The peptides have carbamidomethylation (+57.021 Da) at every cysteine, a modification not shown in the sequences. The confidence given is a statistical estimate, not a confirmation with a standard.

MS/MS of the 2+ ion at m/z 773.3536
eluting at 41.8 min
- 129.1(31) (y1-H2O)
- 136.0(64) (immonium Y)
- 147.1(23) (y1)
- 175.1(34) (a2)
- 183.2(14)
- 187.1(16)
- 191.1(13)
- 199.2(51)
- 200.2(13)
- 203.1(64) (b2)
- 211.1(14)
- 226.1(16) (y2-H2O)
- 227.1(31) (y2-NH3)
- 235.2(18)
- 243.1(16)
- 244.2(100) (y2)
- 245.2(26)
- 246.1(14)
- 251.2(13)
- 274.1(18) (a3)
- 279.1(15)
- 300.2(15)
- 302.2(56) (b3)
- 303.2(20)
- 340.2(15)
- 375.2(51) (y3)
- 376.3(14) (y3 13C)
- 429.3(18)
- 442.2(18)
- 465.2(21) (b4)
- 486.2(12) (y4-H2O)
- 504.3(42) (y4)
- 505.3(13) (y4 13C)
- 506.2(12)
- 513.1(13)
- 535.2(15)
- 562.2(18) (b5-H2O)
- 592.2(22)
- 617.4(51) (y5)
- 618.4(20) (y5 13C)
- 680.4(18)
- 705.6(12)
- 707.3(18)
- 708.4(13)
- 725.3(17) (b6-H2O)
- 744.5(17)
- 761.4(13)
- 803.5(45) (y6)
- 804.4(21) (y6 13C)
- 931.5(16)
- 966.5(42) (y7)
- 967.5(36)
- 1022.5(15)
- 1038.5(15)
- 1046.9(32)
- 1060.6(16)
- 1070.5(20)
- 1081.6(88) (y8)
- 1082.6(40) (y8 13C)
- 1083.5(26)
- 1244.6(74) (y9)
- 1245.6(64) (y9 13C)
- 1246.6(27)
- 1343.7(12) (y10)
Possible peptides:
- SDVYDYWIEMPK 99%
PTMs: none; Calculated mass: 1544.6857 Da; Precursor mass error: +4.5 ppm; Explained intensity: 62%; Protein's organism: Nitrosopumilus maritimus; Precursor neutral mass: 1544.693 Da; Residues whose order the peaks leave open: S1-D2

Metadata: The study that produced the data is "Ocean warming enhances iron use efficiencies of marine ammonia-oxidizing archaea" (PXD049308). Organism: Nitrosopumilus maritimus SCM1. The sample: strain: SCM1; material: whole cells; medium: trace metal clean medium with 1 mM ammonia. Enzymatic digestion was performed using trypsin. Spectra were acquired on Orbitrap Fusion. Expect fragment mass errors of up to 0.5 m/z.